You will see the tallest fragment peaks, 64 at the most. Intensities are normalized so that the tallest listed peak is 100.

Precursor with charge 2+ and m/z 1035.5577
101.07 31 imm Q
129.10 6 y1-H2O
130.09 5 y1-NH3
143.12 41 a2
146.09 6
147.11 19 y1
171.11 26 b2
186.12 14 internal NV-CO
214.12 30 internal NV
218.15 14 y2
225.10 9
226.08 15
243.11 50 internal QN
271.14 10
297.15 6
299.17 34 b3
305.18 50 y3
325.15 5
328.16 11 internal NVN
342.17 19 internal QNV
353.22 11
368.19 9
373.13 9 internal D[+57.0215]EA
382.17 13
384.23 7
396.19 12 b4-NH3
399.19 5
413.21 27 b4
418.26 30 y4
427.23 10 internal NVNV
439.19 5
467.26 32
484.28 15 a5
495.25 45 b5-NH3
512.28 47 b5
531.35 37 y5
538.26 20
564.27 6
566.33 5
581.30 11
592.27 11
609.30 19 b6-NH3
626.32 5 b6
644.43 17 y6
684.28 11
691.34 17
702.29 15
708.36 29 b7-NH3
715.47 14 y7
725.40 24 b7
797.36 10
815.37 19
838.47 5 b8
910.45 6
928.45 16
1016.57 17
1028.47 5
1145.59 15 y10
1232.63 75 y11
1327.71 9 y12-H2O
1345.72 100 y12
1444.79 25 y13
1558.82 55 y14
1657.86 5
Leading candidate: GIQNVNVLSED[+57.0215]EALLLSAK
Est. probability: 40%
Not ruled out: GIQNVNVLSEDE[+57.0215]ALLLSAK 35%; something unlisted 25%
Same sequence; the site is what is uncertain.

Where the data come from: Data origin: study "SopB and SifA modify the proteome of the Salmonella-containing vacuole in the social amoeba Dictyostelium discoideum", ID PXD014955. Species in the dataset: Dictyostelium discoideum and Salmonella enterica subsp. enterica serovar Typhimurium str. 14028S. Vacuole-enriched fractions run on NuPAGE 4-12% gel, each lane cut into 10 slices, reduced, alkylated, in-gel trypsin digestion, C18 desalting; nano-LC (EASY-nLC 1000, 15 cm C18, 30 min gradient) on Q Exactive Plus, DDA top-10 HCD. Experimental condition: fraction: gel slice 3. Cleavage enzyme: trypsin. Fragmented using HCD.